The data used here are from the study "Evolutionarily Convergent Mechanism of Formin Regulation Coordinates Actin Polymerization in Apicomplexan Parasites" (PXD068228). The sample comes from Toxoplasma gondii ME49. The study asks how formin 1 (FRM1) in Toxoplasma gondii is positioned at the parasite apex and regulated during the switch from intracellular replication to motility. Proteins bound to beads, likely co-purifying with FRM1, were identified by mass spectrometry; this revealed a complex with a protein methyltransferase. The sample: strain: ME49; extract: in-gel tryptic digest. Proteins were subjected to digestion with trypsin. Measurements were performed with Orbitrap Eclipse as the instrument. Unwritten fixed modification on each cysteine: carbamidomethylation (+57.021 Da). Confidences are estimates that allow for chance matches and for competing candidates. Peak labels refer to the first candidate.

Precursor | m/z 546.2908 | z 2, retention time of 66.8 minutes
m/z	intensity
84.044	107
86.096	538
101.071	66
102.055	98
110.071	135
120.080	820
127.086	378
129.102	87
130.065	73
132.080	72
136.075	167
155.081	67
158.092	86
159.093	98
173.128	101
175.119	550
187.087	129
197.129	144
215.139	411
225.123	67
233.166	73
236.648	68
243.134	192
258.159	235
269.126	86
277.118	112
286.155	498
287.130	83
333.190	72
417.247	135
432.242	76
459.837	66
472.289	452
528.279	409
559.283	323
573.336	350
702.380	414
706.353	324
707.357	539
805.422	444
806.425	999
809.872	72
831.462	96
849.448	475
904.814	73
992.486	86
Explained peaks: 175.119: y1+ +R, 472.289: y4+ +PSL, 236.648: y4++, 573.336: y5+ +T, 702.380: y6+ +E, 849.448: y7+ +F, 243.134: b2+ +EL, 158.092: y1-NH3+, 225.123: b2-H2O+, 102.055: a1+, 215.139: a2+, 277.118: int(FE), 84.044: imm E-H2O, 86.096: imm L/I, 120.080: imm F
Possible peptides:
1) ELFETPSLR | near certain, 99%
Calculated mass: 1090.5659 Da
Precursor error: +1.1 ppm
Cleavages seen: 5 of 8
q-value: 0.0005